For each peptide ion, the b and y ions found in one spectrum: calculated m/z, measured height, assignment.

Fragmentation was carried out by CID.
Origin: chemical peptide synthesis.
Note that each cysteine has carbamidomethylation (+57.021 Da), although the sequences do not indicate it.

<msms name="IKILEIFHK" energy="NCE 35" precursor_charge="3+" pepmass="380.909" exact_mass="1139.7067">
<mz>121.597 147.113 216.124 234.681 242.186 272.666 284.172 299.202 337.187 355.270 355.744 393.729 429.278 431.240 450.271 468.354 497.808 514.319 544.324 597.397 673.367 710.481 786.451 899.535</mz>
<intensity>1.0 9.0 11.0 7.0 13.0 55.0 6.0 11.0 19.0 8.0 22.0 8.0 4.0 53.0 100.0 6.0 19.0 84.0 26.0 40.0 15.0 3.0 4.0 2.0</intensity>
<label>"b2(2+)" "y1" "y3(2+)" "b4(2+)" "b2" "y4(2+)" "y2" "b5(2+)" "y5(2+)" "b3" "b6(2+)" "y6(2+)" "b7(2+)" "y3" "y7(2+)" "b4" "b8(2+)" "y8(2+)" "y4" "b5" "y5" "b6" "y6" "y7"</label>
</msms>

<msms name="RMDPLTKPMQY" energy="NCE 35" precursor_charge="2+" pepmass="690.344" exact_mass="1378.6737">
<mz>288.149 310.140 357.684 403.176 441.180 470.258 489.260 535.778 538.233 599.807 613.313 666.328 714.360 767.376 842.455 977.512 1070.549 1198.607</mz>
<intensity>3.0 6.0 2.0 100.0 3.0 1.0 3.0 2.0 37.0 35.0 13.0 11.0 14.0 4.0 62.0 83.0 10.0 2.0</intensity>
<label>"b2" "y2" "b6(2+)" "b3" "y3" "b8(2+)" "y8(2+)" "b9(2+)" "y4" "b10(2+)" "b5" "y5" "b6" "y6" "b7" "y8" "b9" "b10"</label>
</msms>

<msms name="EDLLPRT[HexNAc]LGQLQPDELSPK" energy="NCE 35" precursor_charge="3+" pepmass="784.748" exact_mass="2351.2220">
<mz>244.166 245.077 331.198 358.161 393.206 444.282 457.235 471.245 513.777 573.324 599.819 606.317 662.859 663.849 688.351 720.391 814.923 832.946 890.460 892.973 913.463 941.499 998.042 1011.523 1026.547 1028.526 1054.583 1103.566 1141.610 1154.605 1198.631 1211.627 1326.690 1439.774</mz>
<intensity>3.0 2.0 3.0 8.0 5.0 4.0 2.0 6.0 3.0 7.0 2.0 3.0 2.0 5.0 3.0 8.0 1.0 2.0 1.0 2.0 15.0 100.0 17.0 3.0 5.0 2.0 9.0 1.0 2.0 2.0 2.0 1.0 2.0 1.0</intensity>
<label>"y2" "b2" "y3" "b3" "y7(2+)" "y4" "y8(2+)" "b4" "y9(2+)" "y5" "b9(2+)" "y11(2+)" "y12(2+)" "b10(2+)" "y6" "b11(2+)" "y13(2+)" "b13(2+)" "b14(2+)" "y14(2+)" "y8" "y15(2+)" "y16(2+)" "b16(2+)" "y9" "b7" "y17(2+)" "b18(2+)" "b8" "y10" "b9" "y11" "b10" "b11"</label>
</msms>